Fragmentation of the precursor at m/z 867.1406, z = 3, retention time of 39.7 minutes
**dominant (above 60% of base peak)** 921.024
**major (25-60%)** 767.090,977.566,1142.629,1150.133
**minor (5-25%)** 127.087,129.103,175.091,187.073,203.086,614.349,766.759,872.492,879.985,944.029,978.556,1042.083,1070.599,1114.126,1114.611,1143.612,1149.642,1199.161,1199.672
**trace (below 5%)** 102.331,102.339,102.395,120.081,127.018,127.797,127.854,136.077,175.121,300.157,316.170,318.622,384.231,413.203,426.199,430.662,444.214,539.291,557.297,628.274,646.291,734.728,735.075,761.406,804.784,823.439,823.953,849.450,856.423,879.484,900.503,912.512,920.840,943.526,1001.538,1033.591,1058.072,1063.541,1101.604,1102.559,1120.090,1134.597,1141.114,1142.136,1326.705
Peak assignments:
mz,ion
175.121,y1 +R
872.492,y15++
921.024,y16++ +P
977.566,y17++ +L
1042.083,y18++ +E
1070.599,y19++ +G
1114.126,y20++ +S
1142.629,y21++ +G
1199.161,y22++ +L
203.086,b2 +AM
316.170,b3 +L
646.291,b7
856.423,b9 +LP
912.512,y16-NH3++
1033.591,y18-NH3++
628.274,b7-H2O
175.091,a2
187.073,internal GE
300.157,internal GEL
120.081,F immonium
1199.672,y22++ 13C
Candidate peptides:
1) AMLGSGELPPSEFSRAEVLQILVR, good, 90%
Mods: none | Calculated mass: 2598.3840 Da | Species: Acididesulfobacillus acetoxydans

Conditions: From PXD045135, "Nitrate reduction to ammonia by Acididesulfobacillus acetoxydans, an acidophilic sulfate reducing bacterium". The sample comes from Acididesulfobacillus acetoxydans. Experimental condition: strain: DSM 29876; material: cells; medium: anoxic basal medium with glycerol and yeast extract; time: mid-exponential phase; treatment: nitrate as electron acceptor (20 mM nitrate). Cleavage enzyme: trypsin. MS2 spectra: HCD, acquired on Orbitrap Exploris 480.